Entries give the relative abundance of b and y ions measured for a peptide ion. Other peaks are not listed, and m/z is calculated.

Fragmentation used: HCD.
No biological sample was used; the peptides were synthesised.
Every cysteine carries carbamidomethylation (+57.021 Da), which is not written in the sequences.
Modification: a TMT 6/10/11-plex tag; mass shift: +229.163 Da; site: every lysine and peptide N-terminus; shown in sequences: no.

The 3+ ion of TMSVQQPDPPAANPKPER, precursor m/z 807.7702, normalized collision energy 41
-----
(175.119; 24) "y1"
(331.218; 28) "b1"
(401.214; 14) "y3"
(428.266; 11) "y5^2+"
(462.258; 31) "b2"
(485.288; 4) "y6^2+"
(520.806; 4) "y7^2+"
(549.290; 100) "b3"
(556.325; 5) "y8^2+"
(604.851; 67) "y9^2+"
(648.359; 59) "b4"
(653.377; 69) "y10^2+"
(776.417; 58) "b5"
(855.525; 27) "y5"
(904.476; 24) "b6"
(969.568; 9) "y6"
(980.526; 2) "y16^2+"
(1040.605; 11) "y7"
(1111.642; 12) "y8"
(1116.556; 16) "b8"
(1208.695; 34) "y9"
(1305.748; 47) "y10"
-----

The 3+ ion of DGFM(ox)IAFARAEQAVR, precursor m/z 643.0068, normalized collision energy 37
-----
(175.119; 100) "y1"
(345.197; 19) "b1"
(402.219; 12) "b2"
(473.283; 19) "y4"
(549.287; 25) "b3"
(602.326; 12) "y5"
(616.349; 19) "y11^2+"
(673.363; 25) "y6"
(696.322; 19) "b4"
(791.898; 12) "b12^2+"
(827.416; 6) "b13^2+"
-----

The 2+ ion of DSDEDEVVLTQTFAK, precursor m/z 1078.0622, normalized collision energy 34
-----
(345.197; 46) "b1"
(376.276; 88) "y1"
(432.229; 10) "b2"
(447.313; 53) "y2"
(547.256; 76) "b3"
(594.381; 40) "y3"
(676.299; 23) "b4"
(695.429; 49) "y4"
(791.326; 100) "b5"
(823.488; 39) "y5"
(920.368; 83) "b6"
(924.535; 78) "y6"
(1019.437; 94) "b7"
(1037.619; 77) "y7"
(1118.505; 90) "b8"
(1136.688; 47) "y8"
(1231.589; 50) "b9"
(1235.756; 17) "y9"
(1332.637; 21) "b10"
(1364.799; 36) "y10"
(1460.695; 14) "b11"
(1479.826; 11) "y11"
(1561.743; 6) "b12"
(1608.868; 17) "y12"
(1810.927; 6) "y14"
-----

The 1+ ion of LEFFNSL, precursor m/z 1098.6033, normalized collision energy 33
-----
(333.177; 2) "y3"
(343.254; 41) "b1"
(472.297; 100) "b2"
(619.365; 68) "b3"
(766.434; 44) "b4"
(880.477; 36) "b5"
(967.509; 16) "b6"
-----

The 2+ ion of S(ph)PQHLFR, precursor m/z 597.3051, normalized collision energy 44
-----
(175.119; 100) "y1"
(322.187; 23) "y2"
(380.173; 5) "b4^2+"
(397.169; 25) "b1"
(435.271; 16) "y3"
(572.330; 20) "y4"
(622.280; 14) "b3"
(700.389; 8) "y5"
(797.442; 48) "y6"
-----

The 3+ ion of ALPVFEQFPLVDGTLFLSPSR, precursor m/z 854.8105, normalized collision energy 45
-----
(175.119; 19) "y1"
(301.207; 57) "b1"
(359.204; 13) "y3"
(414.291; 100) "b2"
(446.236; 13) "y4"
(511.344; 19) "b3"
(559.320; 4) "y5"
(610.413; 83) "b4"
(706.388; 9) "y6"
(757.481; 32) "b5"
(819.472; 5) "y7"
(886.524; 20) "b6"
(977.541; 22) "y9"
(1014.582; 12) "b7"
(1092.568; 9) "y10"
(1161.651; 6) "b8"
(1191.637; 4) "y11"
(1401.774; 6) "y13"
-----

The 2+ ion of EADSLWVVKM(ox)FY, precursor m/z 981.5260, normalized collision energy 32
-----
(359.213; 29) "b1"
(430.250; 15) "b2"
(476.185; 1) "y3"
(545.277; 100) "b3"
(632.309; 30) "b4"
(743.937; 84) "b9^2+"
(745.393; 48) "b5"
(817.455; 20) "b10^2+"
(833.443; 17) "y4"
(890.989; 14) "b11^2+"
(931.472; 47) "b6"
(1030.541; 47) "b7"
(1129.609; 30) "b8"
(1217.659; 10) "y7"
(1330.743; 6) "y8"
(1417.775; 12) "y9"
(1486.867; 1) "b9"
(1532.802; 4) "y10"
(1603.839; 3) "y11"
-----

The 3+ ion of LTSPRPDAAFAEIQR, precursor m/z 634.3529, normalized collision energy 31
-----
(175.119; 28) "y1"
(343.254; 9) "b1"
(392.748; 32) "b5^2+"
(416.262; 21) "y3"
(444.302; 3) "b2"
(498.787; 100) "b7^2+"
(531.334; 15) "b3"
(534.306; 6) "b8^2+"
(545.304; 3) "y4"
(559.285; 4) "y10^2+"
(569.825; 4) "b9^2+"
(616.341; 7) "y5"
(643.359; 9) "b10^2+"
(678.877; 12) "b11^2+"
(743.399; 67) "b12^2+"
(763.410; 10) "y6"
(779.902; 15) "y14^2+"
(799.941; 19) "b13^2+"
(834.447; 10) "y7"
(863.970; 22) "b14^2+"
(905.484; 51) "y8"
(1117.564; 23) "y10"
-----

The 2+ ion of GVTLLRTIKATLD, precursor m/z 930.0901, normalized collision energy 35
-----
(287.192; 9) "b1"
(386.260; 27) "b2"
(487.308; 18) "b3"
(600.392; 9) "b4"
(713.476; 9) "b5"
(720.987; 45) "b9^2+"
(756.505; 45) "b10^2+"
(807.029; 100) "b11^2+"
(863.571; 82) "b12^2+"
(990.603; 9) "y7"
-----

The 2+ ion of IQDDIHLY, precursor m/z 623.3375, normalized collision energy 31
-----
(182.081; 3) "y1"
(295.165; 12) "y2"
(343.254; 5) "b1"
(432.224; 15) "y3"
(471.313; 3) "b2"
(476.258; 63) "b6^2+"
(532.801; 5) "b7^2+"
(545.308; 7) "y4"
(586.340; 10) "b3"
(701.367; 100) "b4"
(814.451; 100) "b5"
(951.510; 5) "b6"
-----

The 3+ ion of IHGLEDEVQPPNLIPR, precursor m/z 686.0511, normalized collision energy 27
-----
(175.119; 1) "y1"
(269.171; 2) "b3^2+"
(272.172; 14) "y2"
(325.713; 3) "b4^2+"
(343.254; 2) "b1"
(355.221; 6) "y6^2+"
(385.256; 3) "y3"
(390.234; 8) "b5^2+"
(403.748; 73) "y7^2+"
(447.748; 26) "b6^2+"
(467.777; 1) "y8^2+"
(480.313; 4) "b2"
(512.269; 100) "b7^2+"
(537.335; 2) "b3"
(561.803; 43) "b8^2+"
(625.833; 36) "b9^2+"
(650.419; 4) "b4"
(674.359; 3) "b10^2+"
(709.436; 12) "y6"
(779.461; 3) "b5"
(806.488; 69) "y7"
(836.449; 2) "b13^2+"
(894.488; 3) "b6"
(934.547; 12) "y8"
(1023.531; 6) "b7"
(1033.615; 2) "y9"
(1122.599; 9) "b8"
(1250.658; 9) "b9"
-----

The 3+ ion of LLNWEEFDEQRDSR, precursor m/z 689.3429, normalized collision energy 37
-----
(175.119; 10) "y1"
(262.151; 100) "y2"
(331.172; 11) "y5^2+"
(343.254; 15) "b1"
(377.178; 4) "y3"
(395.694; 18) "y6^2+"
(453.207; 1) "y7^2+"
(456.338; 10) "b2"
(526.741; 6) "y8^2+"
(570.381; 24) "b3"
(591.263; 5) "y9^2+"
(655.784; 1) "y10^2+"
(661.338; 1) "y5"
(748.824; 2) "y11^2+"
(756.461; 12) "b4"
(790.380; 3) "y6"
(805.845; 2) "y12^2+"
(845.425; 3) "b11^2+"
(862.387; 5) "y13^2+"
(885.503; 11) "b5"
(902.939; 38) "b12^2+"
(946.455; 3) "b13^2+"
(1014.546; 9) "b6"
(1161.614; 2) "b7"
(1276.641; 8) "b8"
(1405.684; 2) "b9"
-----